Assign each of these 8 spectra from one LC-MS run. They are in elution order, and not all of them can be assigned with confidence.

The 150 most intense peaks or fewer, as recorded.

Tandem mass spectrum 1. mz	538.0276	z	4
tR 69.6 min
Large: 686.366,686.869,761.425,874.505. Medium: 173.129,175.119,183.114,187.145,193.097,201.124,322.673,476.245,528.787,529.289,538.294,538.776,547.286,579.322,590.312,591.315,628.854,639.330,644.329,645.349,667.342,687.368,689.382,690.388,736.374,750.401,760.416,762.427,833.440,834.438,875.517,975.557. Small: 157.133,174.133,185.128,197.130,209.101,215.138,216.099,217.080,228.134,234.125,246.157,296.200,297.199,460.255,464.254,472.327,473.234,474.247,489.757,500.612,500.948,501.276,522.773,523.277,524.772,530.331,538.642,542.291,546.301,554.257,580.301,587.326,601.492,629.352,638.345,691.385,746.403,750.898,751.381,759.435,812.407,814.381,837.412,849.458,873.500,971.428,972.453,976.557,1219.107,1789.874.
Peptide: KDLAHTPSQLEGLDPATEAR
Estimated probability: 0.90
Monoisotopic mass: 2148.0811 Da | Precursor mass error: +0.1 ppm | Share of listed intensity explained: 12% | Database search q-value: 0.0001 | From protein: Cyclin-K (Ccnk, O88874)
Matched peaks: 175.119 y1+, 246.157 y2+, 476.245 y4+, 547.286 y5+, 644.329 y6+, 322.673 y6++, 489.757 b9++, 546.301 b10++, 639.330 b12++, 464.254 b13+++, 837.412 b16++

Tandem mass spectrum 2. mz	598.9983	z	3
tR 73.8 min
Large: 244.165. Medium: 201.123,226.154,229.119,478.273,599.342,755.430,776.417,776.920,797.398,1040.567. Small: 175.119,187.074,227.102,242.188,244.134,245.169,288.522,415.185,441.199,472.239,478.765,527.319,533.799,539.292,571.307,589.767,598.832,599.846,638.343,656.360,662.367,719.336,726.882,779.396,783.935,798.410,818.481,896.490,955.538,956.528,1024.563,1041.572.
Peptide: VEGEIKVPEVDIKDPK
Estimated probability: 0.90
Monoisotopic mass: 1793.9775 Da | Precursor mass error: -2.5 ppm | Share of listed intensity explained: 61% | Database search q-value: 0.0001 | From protein: AHNAK nucleoprotein (Ahnak, E9Q616)
Matched peaks: 244.165 y2+, 1040.567 y9+, 783.935 y14++, 229.119 b2+, 415.185 b4+, 656.360 b6+, 755.430 b7+, 776.417 b14++, 226.154 y2-H2O+, 638.343 b6-H2O+, 201.123 a2+, 227.102 int(PE), 242.188 int(IK), 441.199 int(PEVD), 472.239 int(DIKD), 245.169 y2+ isotope, 776.920 b14++ isotope, 1041.572 y9+ isotope

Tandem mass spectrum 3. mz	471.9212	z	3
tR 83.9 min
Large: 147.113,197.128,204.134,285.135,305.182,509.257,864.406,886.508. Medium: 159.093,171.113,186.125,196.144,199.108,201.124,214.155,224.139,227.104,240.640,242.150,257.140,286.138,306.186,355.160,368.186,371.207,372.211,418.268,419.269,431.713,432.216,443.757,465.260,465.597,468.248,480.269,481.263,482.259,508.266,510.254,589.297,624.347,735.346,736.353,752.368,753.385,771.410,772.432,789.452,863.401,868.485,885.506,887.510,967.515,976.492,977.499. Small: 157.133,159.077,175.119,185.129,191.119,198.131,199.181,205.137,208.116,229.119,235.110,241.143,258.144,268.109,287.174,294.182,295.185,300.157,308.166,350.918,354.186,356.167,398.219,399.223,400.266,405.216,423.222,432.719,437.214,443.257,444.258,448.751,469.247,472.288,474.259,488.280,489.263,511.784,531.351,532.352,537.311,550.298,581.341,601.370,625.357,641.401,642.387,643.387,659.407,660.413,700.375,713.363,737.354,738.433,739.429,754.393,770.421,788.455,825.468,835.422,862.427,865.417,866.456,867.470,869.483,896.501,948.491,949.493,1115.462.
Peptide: FADLAASHLEALR
Estimated probability: 0.90
Monoisotopic mass: 1412.7412 Da | Precursor mass error: +0.4 ppm | Share of listed intensity explained: 6% | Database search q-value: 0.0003 | From protein: Tumor suppressor candidate gene 1 protein homolog (Tusc1, Q673H1)
Matched peaks: 175.119 y1+, 488.280 y4+, 601.370 y5+, 738.433 y6+, 825.468 y7+, 896.501 y8+, 448.751 y8++, 967.515 y9+, 399.223 y11+++, 589.297 b6+, 191.119 a2+
Further peaks fit a co-eluting peptide: QLFHPEQLITGK/3 at m/z 470.93, with 147.113 y1+, 204.134 y2+, 242.150 b2+, 305.182 y3+, 418.268 y4+, 531.351 y5+, 659.407 y6+, 788.455 y7+, 885.506 y8+

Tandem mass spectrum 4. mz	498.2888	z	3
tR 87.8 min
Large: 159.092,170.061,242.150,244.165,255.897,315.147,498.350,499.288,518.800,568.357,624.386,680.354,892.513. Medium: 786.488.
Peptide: IQPQALQIQTQPK
Estimated probability: 0.90
Monoisotopic mass: 1491.8409 Da | Precursor mass error: +2.4 ppm | Share of listed intensity explained: 22% | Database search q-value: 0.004 | From protein: CDKN1A interacting zinc finger protein 1 (Ciz1, Q8VEH2)
Matched peaks: 244.165 y2+, 242.150 b2+, 892.513 b8+

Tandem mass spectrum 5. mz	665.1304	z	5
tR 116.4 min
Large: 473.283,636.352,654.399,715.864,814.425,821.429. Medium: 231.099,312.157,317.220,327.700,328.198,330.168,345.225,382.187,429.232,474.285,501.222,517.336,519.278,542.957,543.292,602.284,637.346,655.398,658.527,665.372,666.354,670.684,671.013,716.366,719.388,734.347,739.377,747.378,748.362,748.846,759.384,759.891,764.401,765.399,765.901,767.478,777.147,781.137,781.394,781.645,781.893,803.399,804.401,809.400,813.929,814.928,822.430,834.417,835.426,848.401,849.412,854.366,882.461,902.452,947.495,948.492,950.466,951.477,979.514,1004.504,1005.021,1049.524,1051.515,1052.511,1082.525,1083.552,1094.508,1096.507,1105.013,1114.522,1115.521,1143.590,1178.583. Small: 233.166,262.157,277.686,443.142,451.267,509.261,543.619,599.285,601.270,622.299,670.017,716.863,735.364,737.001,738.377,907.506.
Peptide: AESDEEKQHFIPFHPVSAENDFLHSLLGK
Estimated probability: 0.90
Monoisotopic mass: 3320.6102 Da | Precursor mass error: +1.6 ppm | Share of listed intensity explained: 28% | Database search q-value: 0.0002 | From protein: Dedicator of cytokinesis protein 2 (Dock2, Q8C3J5)
Matched peaks: 317.220 y3+, 517.336 y5+, 654.399 y6+, 327.700 y6++, 767.478 y7+, 715.864 y13++, 813.929 y15++, 542.957 y15+++, 882.461 y16++, 1004.504 y18++, 670.017 y18+++, 601.270 b10++, 848.401 b14++, 947.495 y17-NH3++, 382.187 int(PFH), 451.267 int(LHSL), 328.198 y6++ isotope, 543.292 y15+++ isotope, 655.398 y6+ isotope, 716.366 y13++ isotope, 716.863 y13++ 2nd isotope, 814.425 y15++ isotope, 814.928 y15++ 2nd isotope

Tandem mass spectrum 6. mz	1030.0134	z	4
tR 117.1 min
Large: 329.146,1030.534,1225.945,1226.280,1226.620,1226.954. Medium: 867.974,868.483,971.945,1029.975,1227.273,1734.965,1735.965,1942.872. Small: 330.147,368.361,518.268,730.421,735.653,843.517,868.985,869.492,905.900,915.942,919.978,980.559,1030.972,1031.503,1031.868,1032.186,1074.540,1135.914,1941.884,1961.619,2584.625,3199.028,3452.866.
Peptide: AEQLPSSALQGSEQREDQDEALPSSIQELHLLVQNTR
Estimated probability: 0.60
Matched peaks: 518.268 y4+, 730.421 y6+, 843.517 y7+, 980.559 y8+, 1734.965 y15+, 867.974 y15++, 1225.945 y33+++, 329.146 b3+, 330.147 b3+ isotope, 868.483 y15++ isotope, 868.985 y15++ 2nd isotope, 869.492 y15++ 3rd isotope, 1226.280 y33+++ isotope, 1226.620 y33+++ 2nd isotope, 1226.954 y33+++ 3rd isotope, 1735.965 y15+ isotope

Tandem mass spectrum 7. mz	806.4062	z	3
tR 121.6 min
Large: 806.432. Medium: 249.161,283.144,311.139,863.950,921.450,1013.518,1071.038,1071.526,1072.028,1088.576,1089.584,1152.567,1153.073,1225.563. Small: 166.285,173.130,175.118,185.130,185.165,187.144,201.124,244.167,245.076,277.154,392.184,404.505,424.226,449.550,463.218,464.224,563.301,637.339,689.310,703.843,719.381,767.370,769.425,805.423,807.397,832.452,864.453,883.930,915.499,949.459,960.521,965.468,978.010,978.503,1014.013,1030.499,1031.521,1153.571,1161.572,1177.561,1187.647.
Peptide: IYDALDITLIERGESFYQDR
Estimated probability: 0.90
Monoisotopic mass: 2416.1911 Da | Precursor mass error: +2.4 ppm | Share of listed intensity explained: 31% | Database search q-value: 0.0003 | From protein: Arginine--tRNA ligase, cytoplasmic (Rars1, Q9D0I9)
Matched peaks: 175.118 y1+, 863.950 y14++, 921.450 y15++, 978.010 y16++, 1013.518 y17++, 1071.038 y18++, 1152.567 y19++, 277.154 b2+, 392.184 b3+, 463.218 b4+, 249.161 a2+, 864.453 y14++ isotope, 978.503 y16++ isotope, 1014.013 y17++ isotope, 1153.073 y19++ isotope, 1153.571 y19++ 2nd isotope

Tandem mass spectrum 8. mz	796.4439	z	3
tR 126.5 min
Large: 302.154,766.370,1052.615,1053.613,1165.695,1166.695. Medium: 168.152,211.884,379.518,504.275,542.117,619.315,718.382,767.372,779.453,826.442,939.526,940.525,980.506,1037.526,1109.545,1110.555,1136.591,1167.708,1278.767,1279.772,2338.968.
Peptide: GLLDGRVDILLIETIFDTANAK
Estimated probability: 0.90
Monoisotopic mass: 2386.3108 Da | Precursor mass error: -0.4 ppm | Share of listed intensity explained: 77% | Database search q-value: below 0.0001 | From protein: Methionine synthase (Mtr, A6H5Y3)
Matched peaks: 504.275 y5+, 619.315 y6+, 766.370 y7+, 980.506 y9+, 1109.545 y10+, 826.442 b8+, 939.526 b9+, 1052.615 b10+, 1165.695 b11+, 1278.767 b12+, 767.372 y7+ isotope, 940.525 b9+ isotope, 1053.613 b10+ isotope, 1110.555 y10+ isotope, 1166.695 b11+ isotope, 1167.708 b11+ 2nd isotope, 1279.772 b12+ isotope

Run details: Taxonomy: Mus musculus. Digestion: trypsin. These are HCD spectra acquired on Orbitrap Exploris 480.